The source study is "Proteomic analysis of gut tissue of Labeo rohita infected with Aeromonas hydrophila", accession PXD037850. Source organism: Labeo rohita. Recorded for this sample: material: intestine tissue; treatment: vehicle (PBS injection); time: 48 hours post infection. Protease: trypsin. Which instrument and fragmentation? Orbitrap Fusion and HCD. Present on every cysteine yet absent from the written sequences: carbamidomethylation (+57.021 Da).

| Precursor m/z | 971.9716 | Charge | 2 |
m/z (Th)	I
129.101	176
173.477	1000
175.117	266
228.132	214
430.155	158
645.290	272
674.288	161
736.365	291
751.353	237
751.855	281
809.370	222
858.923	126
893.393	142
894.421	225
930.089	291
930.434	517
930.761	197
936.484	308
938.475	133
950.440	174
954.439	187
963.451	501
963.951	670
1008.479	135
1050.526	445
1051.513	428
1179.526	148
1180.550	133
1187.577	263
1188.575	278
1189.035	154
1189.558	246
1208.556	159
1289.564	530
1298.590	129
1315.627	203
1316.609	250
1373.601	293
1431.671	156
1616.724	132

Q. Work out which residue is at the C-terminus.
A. Arginine (R).

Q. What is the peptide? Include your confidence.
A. VGAVDADQHNSLGGQYGVR - 0.99

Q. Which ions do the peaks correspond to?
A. 129.101 (a2), 175.117 (y1), 228.132 (b3), 430.155 (DADQ internal), 736.365 (y7), 751.353 (y14²⁺), 751.855 (y14²⁺ iso1), 893.393 (b9), 936.484 (y9), 963.451 (precursor-NH3²⁺), 963.951 (precursor-NH3²⁺ iso1), 1050.526 (y10), 1187.577 (y11), 1188.575 (y11 iso1), 1189.558 (b12-H2O), 1298.590 (y12-NH3), 1315.627 (y12), 1616.724 (y15)